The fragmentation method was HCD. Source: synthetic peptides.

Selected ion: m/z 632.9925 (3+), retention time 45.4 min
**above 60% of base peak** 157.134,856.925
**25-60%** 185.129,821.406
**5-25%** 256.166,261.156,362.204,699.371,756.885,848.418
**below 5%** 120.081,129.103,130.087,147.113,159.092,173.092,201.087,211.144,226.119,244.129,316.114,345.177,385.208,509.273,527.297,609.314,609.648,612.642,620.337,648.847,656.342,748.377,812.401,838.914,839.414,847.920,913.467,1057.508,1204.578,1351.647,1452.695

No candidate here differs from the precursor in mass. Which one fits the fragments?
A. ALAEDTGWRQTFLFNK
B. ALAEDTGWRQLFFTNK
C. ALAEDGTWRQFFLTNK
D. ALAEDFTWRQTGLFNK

Option B: ALAEDTGWRQLFFTNK.

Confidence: confident
Peak labels:
120.08,Imm-F
129.10,y1-H2O+
130.09,y1-NH3+
147.11,y1+
157.13,a2+
159.09,Imm-W
173.09,y3-NH3++
185.13,b2+
201.09,int. AE
244.13,y2-NH3+
256.17,b3+
261.16,y2+
316.11,int. AED
345.18,y3-NH3+
362.20,y3+
385.21,b4+
509.27,y4+
527.30,y8++
609.31,y15+++
609.65,y15+++ iso1
620.34,y9++
648.85,y10++
656.34,y5+
699.37,y11++
748.38,y12-NH3++
756.89,y12++
812.40,y13-H2O++
821.41,y13++
847.92,y14-H2O++
848.42,y14-NH3++
856.93,y14++
913.47,y15++